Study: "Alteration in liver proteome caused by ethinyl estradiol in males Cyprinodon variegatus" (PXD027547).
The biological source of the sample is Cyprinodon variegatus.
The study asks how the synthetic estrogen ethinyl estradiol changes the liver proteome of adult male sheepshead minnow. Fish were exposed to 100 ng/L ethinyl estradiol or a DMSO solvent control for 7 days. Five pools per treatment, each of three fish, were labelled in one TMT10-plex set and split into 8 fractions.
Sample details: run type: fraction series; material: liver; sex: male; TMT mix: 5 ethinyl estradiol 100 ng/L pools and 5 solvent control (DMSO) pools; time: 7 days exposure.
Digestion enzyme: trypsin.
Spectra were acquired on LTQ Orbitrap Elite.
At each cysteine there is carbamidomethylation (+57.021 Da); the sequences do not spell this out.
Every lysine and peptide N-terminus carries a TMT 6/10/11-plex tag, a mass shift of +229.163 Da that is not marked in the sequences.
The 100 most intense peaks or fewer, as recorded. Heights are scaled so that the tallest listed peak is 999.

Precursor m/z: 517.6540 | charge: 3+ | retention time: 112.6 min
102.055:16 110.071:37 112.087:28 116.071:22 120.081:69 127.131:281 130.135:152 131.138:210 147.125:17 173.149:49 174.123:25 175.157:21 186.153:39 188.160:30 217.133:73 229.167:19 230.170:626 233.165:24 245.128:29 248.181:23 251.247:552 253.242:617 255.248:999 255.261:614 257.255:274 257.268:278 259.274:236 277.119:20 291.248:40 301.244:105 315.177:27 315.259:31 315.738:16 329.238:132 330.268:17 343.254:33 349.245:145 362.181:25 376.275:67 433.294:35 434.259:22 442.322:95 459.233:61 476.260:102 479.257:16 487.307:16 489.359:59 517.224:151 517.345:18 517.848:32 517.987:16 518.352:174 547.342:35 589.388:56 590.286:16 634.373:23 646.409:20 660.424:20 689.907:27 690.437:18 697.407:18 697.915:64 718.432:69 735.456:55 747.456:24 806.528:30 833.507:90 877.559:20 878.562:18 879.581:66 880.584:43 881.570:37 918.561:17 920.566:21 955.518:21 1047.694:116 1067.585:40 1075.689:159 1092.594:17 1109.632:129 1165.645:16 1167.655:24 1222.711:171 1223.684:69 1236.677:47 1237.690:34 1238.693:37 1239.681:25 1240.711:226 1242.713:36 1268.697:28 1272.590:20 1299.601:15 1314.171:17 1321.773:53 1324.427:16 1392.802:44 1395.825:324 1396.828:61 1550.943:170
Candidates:
1) VIFEKPFGR, probability 0.99
Modifications: only the fixed ones | Calculated mass: 1549.9386 Da | Mass error: +1.0 ppm | Backbone bonds with an ion: 5 of 8 | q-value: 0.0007 | Residues whose order the peaks leave open: P6-R9
Marked peaks: tag ion = 230.170 | reporter ion = 127.131 | reporter ion = 131.138 | y8 = 1222.711 | parent = 1550.943 | b5 = 1075.689 | reporter ion = 130.135 | b1 = 329.238 | y7 = 1109.632 | a5 = 1047.694 | a1 = 301.244 | y4 = 476.260 | b2 = 442.322 | imm F = 120.081 | b4 = 718.432 | y4-17 = 459.233 | b3 = 589.388 | imm R-17 = 112.087 | y3-17 = 362.181 | a4 = 690.437 | y7-17 = 1092.594 | imm E = 102.055